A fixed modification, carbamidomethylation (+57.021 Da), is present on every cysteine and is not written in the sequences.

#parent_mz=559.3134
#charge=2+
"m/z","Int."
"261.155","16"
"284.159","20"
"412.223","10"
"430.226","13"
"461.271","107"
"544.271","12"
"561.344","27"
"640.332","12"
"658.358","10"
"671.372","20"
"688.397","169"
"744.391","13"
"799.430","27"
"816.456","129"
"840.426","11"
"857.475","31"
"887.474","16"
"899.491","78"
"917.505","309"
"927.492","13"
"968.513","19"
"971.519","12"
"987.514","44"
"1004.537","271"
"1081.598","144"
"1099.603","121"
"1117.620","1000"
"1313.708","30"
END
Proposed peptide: ISTQQVK[Lactyl]NK, 75%
Measured neutral mass: 1116.612 Da
Assigned peaks:
261.155 y2
284.159 b3-H2O
412.223 b4-H2O
430.226 b4
461.271 y3
640.332 b6-NH3
671.372 y5-NH3
688.397 y5
799.430 y6-NH3
816.456 y6
857.475 b7
899.491 y7-H2O
917.505 y7
971.519 b8
987.514 y8-NH3
1004.537 y8
1117.620 parent

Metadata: Organism of origin: Mus musculus. Sample details: material: kidney. Protease used: trypsin. Recorded on timsTOF Pro. Peaks come from MaxQuant's processed lists, in which most multiply charged fragments are given as 1+.